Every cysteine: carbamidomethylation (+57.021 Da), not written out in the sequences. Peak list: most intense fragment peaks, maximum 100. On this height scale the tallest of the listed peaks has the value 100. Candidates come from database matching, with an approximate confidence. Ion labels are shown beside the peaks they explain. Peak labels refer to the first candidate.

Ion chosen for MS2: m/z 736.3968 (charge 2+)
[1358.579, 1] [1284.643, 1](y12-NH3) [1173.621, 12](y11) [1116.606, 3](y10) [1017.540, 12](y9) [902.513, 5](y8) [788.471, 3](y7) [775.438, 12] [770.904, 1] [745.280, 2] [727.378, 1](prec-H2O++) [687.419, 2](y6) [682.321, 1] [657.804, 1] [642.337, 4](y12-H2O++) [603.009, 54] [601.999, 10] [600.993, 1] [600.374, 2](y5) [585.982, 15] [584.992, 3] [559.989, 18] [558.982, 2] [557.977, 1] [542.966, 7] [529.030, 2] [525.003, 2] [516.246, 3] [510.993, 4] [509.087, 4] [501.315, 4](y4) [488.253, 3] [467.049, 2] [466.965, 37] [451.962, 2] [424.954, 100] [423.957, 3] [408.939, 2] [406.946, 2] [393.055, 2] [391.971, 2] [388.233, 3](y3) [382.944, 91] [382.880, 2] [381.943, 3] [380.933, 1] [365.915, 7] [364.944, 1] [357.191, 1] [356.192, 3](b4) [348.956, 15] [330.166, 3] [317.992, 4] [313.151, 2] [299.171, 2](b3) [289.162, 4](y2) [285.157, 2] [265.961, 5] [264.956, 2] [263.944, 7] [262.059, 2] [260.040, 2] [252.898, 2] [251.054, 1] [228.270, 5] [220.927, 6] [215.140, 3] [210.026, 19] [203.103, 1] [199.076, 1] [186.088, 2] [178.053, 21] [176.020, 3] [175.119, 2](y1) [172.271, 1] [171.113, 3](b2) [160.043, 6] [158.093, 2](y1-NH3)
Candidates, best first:
  AVQGVDNTSVLVNR - 90%
PTMs: none
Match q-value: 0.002
Observed mass: 1470.779 Da
Cleavage: one end was not made by the enzyme
Stretches of unproven order: A1-V2

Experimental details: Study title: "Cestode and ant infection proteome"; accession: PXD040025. Taxon: Temnothorax nylanderi. The study asks how the cestode Anomotaenia brevis changes its ant intermediate host Temnothorax nylanderi, which lives longer and changes behaviour and colour when infected. Haemolymph proteomes of infected ants and uninfected ants were compared to find parasite-secreted proteins and shifts in host proteins. The enzyme used for digestion was trypsin. Fragment spectra were generated by HCD and measured on Q Exactive HF.